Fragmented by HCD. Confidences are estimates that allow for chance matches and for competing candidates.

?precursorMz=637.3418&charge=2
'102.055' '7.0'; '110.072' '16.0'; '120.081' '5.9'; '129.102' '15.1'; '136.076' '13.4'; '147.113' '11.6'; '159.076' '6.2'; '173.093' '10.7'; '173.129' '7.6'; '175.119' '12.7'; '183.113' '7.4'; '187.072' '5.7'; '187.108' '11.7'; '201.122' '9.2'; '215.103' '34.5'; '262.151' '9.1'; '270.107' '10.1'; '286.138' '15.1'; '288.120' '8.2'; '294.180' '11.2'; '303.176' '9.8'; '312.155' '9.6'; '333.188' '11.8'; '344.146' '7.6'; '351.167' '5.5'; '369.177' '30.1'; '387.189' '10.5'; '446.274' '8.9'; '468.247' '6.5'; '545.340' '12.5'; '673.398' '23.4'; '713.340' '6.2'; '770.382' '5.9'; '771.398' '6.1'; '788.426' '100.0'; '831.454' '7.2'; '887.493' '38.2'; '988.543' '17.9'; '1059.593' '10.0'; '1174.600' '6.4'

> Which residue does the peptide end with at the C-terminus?
Arginine, R.

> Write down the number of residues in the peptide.
Residues: 12.

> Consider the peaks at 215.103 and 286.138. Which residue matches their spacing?
The gap amounts to 71.035; the matching residue is alanine (A) at residue mass 71.037.

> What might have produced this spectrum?
VDATVN[Deamidated]QVLASR
Assignment confidence: highly likely

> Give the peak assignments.
int AS 159.076 | int AT 173.093 | int TV-CO 173.129 | y1+ 175.119 | int TV-H2O 183.113 | int DA 187.072 | a2+ 187.108 | int TV 201.122 | b2+ 215.103 | y2+ 262.151 | int DAT-H2O 270.107 | b3+ 286.138 | int DAT 288.120 | y3+ 333.188 | b4-H2O+ 369.177 | b4+ 387.189 | y4+ 446.274 | b5-H2O+ 468.247 | y5+ 545.340 | y6+ 673.398 | y7-NH3+ 771.398 | y7+ 788.426 | y8+ 887.493 | y9+ 988.543 | y11+ 1174.600